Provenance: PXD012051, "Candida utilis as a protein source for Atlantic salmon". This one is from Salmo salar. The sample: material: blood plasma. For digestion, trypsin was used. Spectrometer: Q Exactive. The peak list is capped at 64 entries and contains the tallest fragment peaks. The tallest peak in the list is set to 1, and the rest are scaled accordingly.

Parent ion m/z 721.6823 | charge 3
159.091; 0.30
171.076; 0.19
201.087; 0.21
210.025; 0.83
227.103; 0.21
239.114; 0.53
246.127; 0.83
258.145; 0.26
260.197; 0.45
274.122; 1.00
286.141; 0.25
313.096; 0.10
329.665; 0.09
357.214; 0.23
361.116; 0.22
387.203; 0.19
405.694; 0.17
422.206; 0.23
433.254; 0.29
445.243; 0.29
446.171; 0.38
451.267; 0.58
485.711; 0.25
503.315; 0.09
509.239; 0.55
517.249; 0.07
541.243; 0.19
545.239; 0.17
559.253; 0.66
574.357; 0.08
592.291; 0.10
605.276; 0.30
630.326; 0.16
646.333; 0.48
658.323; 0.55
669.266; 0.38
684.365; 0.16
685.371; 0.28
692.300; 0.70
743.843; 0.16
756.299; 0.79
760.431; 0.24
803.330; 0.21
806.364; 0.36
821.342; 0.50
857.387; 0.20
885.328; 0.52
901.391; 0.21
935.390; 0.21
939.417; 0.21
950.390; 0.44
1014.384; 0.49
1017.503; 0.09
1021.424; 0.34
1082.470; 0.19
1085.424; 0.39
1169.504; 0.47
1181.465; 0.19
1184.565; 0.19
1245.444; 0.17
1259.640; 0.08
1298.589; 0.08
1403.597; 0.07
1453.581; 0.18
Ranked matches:
- HTIVPESTDGN(-17.03)GPDWAKDLK 35%
Measured neutral mass: 2162.025 Da
Matched peaks: 260.197 y2, 503.315 y4, 574.357 y5, 760.431 y6, 592.291 y11++, 1298.589 y12, 743.843 y14++, 239.114 b2, 451.267 b4, 1403.597 b14, 357.214 y3-H2O, 433.254 b4-H2O, 159.091 imm(W)